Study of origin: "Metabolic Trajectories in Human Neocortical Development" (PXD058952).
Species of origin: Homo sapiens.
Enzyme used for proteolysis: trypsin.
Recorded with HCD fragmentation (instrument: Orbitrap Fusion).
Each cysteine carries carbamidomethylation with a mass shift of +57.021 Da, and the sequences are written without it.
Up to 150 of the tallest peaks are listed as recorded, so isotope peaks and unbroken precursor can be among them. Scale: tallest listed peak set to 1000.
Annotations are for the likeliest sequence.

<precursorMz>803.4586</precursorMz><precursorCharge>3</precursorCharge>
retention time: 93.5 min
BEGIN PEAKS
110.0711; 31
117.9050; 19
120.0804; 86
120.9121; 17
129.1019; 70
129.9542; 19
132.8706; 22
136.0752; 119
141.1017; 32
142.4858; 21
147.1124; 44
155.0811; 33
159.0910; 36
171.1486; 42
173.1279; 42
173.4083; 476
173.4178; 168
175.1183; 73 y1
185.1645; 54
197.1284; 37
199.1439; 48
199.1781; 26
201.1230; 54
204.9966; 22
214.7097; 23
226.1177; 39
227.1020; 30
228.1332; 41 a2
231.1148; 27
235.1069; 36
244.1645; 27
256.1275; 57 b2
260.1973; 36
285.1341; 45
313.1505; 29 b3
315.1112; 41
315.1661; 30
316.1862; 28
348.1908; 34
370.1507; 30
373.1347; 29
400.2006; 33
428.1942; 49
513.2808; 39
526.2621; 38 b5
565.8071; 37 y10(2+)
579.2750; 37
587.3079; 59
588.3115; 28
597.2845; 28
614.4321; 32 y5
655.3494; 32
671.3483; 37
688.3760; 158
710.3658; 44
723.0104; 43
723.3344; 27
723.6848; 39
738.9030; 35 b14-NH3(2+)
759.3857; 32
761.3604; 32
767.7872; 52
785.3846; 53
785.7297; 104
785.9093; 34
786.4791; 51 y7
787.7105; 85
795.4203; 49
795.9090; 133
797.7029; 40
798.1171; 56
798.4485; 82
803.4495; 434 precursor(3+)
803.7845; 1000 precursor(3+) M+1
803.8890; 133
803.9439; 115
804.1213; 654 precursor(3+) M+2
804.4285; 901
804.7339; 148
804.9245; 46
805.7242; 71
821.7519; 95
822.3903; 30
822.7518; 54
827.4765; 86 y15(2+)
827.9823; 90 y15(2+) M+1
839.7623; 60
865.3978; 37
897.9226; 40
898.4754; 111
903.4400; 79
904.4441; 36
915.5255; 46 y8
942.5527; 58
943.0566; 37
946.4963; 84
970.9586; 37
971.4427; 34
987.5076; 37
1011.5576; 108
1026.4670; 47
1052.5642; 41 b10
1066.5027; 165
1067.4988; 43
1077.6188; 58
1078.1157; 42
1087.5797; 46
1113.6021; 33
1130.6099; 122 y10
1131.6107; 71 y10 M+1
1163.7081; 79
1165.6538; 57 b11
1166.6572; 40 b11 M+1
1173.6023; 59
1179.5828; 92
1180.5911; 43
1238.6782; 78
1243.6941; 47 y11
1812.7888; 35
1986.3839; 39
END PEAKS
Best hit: [Formyl]-QVGNVTKPTVIISQEGDKVVIR
Assignment confidence: 90%
Mods: formylation on the N-terminus
Theoretical neutral mass: 2407.3435 Da
Cleavages seen: 11 of 21
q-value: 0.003
Protein: Fatty acid-binding protein, brain (FABP7, O15540)
Position in protein: 32-53
Taxon: Homo sapiens
Precursor neutral mass: 2407.354 Da
Order taken from the database: Q1-V2, N4-V5, T6-K7, P8-V10, S13-Q14, G16-D17, K18-I21